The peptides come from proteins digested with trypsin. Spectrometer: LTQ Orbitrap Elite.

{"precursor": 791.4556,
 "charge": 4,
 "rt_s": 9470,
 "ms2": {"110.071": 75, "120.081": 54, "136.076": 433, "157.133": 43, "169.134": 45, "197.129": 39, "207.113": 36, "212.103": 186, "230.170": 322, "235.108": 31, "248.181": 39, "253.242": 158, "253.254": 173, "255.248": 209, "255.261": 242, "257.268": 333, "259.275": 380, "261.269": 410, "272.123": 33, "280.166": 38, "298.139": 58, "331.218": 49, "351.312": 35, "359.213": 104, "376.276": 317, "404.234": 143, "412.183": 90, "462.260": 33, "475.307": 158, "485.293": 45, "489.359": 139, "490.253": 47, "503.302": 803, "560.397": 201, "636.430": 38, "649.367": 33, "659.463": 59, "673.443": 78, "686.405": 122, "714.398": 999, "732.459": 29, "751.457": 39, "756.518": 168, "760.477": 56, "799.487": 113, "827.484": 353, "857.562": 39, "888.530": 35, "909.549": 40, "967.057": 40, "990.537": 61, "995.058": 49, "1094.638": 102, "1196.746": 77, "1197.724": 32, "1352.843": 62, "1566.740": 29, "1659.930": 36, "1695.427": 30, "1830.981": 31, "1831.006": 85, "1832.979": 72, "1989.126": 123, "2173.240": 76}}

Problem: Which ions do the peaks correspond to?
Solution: 376.28 [y1], 489.36 [y2], 560.40 [y3], 659.46 [y4], 756.52 [y5], 857.56 [y6], 1196.75 [y9], 1352.84 [y10], 1989.13 [y16], 995.06 [y16++], 2173.24 [y18], 404.23 [b2], 503.30 [b3], 714.40 [b5], 827.48 [b6], 990.54 [b7], 485.29 [b3-H2O], 475.31 [a3], 686.41 [a5], 799.49 [a6], 169.13 [int. VP-CO], 197.13 [int. VP], 207.11 [int. YA-CO], 212.10 [int. PN], 235.11 [int. YA], 272.12 [int. GDV], 110.07 [H immonium], 136.08 [Y immonium], 230.17 [tag ion]

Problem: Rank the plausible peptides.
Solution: [+229.1629]-SSVPNIYAIGDVLHDRPELTPVAIK[+229.1629]
Probability: 99%
Other possibilities: none found

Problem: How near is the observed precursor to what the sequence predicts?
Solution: Error +2.5 ppm vs. calculated m/z 791.4536.